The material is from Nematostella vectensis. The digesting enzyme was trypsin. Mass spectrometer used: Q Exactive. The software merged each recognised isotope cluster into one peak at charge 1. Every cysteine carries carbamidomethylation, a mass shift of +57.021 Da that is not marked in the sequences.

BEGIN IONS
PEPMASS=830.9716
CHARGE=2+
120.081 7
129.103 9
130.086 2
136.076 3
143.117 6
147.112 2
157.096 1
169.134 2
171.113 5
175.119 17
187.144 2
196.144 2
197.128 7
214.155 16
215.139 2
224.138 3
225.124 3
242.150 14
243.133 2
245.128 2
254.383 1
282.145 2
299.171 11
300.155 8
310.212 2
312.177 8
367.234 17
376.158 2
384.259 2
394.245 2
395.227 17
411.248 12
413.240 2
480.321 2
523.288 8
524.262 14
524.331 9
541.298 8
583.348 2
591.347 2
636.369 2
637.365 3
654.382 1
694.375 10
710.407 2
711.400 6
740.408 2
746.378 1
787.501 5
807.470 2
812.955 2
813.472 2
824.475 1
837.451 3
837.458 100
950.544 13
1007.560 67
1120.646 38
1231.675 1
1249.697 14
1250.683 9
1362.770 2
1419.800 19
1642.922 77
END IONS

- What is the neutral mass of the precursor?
  Neutral mass: 1659.929 Da; formula: (m/z − 1.00728) × 2.

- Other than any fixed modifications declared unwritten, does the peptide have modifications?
  No, none to report.

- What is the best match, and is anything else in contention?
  {"QLGLELGLPTDIVHR": "very high"}

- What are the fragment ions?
  y7 at 837.458, y9 at 1007.560, y10 at 1120.646, y13 at 1419.800, b4-NH3 at 395.227, y1 at 175.119, a2 at 214.155, y11 at 1249.697, b2 at 242.150, y8 at 950.544, y3 at 411.248, b3 at 299.171, b7-NH3 at 694.375, y4 at 524.331, b12 at 1250.683, int(GLE) at 300.155, b5-H2O at 523.288, b5 at 541.298, y2 at 312.177, int(LG-CO) at 143.117, b7 at 711.400, int(LG) at 171.113, b2-H2O at 224.138, b2-NH3 at 225.124, b6-NH3 at 637.365, int(LE) at 243.133, y13 2+ at 710.407, b4-H2O at 394.245, int(LGLE) at 413.240, int(LE-CO) at 215.139, b8-NH3 at 807.470, y12 at 1362.770, b6-H2O at 636.369, b3-NH3 at 282.145, y6 at 740.408, y11-H2O at 1231.675, b8 at 824.475, b6 at 654.382

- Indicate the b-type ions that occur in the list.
  b2, b3, b5, b6, b7, b8 and b12.

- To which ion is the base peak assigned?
  The m/z 837.458 peak is y7, meaning the last 7 residues (PTDIVHR), charge 1+.